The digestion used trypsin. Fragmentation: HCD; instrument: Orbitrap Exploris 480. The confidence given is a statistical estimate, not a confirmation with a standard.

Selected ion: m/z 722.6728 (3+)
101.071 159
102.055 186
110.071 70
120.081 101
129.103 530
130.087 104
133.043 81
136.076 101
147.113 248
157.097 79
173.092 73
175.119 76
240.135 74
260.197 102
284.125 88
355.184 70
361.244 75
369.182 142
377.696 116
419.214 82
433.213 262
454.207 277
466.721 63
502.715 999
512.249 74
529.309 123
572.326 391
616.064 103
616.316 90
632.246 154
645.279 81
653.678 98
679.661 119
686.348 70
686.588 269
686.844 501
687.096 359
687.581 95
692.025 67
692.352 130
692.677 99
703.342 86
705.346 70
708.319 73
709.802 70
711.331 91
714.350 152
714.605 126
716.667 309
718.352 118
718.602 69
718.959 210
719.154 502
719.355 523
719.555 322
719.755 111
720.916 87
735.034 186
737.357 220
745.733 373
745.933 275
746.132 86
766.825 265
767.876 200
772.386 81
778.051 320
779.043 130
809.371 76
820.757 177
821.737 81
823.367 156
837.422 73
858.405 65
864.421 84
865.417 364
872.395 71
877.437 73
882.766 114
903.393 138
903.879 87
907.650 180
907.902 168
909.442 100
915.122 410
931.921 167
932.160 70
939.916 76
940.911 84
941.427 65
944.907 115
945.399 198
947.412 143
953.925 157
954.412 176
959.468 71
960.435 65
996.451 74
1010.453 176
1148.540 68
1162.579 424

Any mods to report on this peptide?
Yes, record carbamidomethylation on C4, deamidation on N8 and carbamidomethylation on C15.

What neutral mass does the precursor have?
It is 2164.997 Da, since (m/z − 1.00728) × 3 gives that value.

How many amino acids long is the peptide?
18 residues long.

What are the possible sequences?
ERGC(+57.02)ETRN(+0.98)GVEENIC(+57.02)TLK
Certainty: 0.98
Alternative assignments: none found

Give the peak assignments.
ion	m/z
a1	102.055
y1-H2O	129.103
y1-NH3	130.087
imm. C(cam)	133.043
y1	147.113
y2	260.197
y3	361.244
b8^2	502.715
b5	632.246
b11^2	645.279
b12^2	709.802
p-H2O^3	716.667
b13^2	766.825
y13^2	767.876
b14^2	823.367
y7	877.437
b15^2	903.393
y16-H2O^2	931.921
b16-H2O^2	944.907
b16-NH3^2	945.399
b17^2	1010.453
y10	1162.579